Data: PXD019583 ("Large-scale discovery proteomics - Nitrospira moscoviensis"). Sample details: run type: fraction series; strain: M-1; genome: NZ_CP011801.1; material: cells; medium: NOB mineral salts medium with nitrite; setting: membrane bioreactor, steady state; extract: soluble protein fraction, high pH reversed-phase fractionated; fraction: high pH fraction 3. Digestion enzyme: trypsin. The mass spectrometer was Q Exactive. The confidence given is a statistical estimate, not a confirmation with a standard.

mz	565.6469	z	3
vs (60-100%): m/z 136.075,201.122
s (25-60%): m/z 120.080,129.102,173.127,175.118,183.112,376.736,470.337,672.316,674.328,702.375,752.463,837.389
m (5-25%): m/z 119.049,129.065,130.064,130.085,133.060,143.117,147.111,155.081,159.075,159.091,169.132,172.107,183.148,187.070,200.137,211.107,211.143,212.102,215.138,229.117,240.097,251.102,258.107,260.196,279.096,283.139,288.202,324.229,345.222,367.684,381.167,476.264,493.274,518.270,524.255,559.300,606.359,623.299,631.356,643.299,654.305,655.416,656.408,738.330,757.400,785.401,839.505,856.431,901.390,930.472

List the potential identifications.
KVEEGELASPGQPLLK
Estimated probability: 0.99
Competing matches: none found

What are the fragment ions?
129.102 y1-H2O
130.085 y1-NH3
147.111 y1
211.143 b2-NH3
260.196 y2
283.139 int PGQ
324.229 int PLL
376.736 y7 2+
470.337 y4
493.274 int PGQPL
606.359 int PGQPLL
654.305 b6-H2O
655.416 y6
672.316 b6
752.463 y7
785.401 b7
839.505 y8
856.431 b8
Probably mixed in: EVYDM(+15.99)MGIR/2 at m/z 565.25, with y1 175.118, b2 229.117, y2 288.202, y3 345.222, y4 476.264, y5 623.299, y7 901.390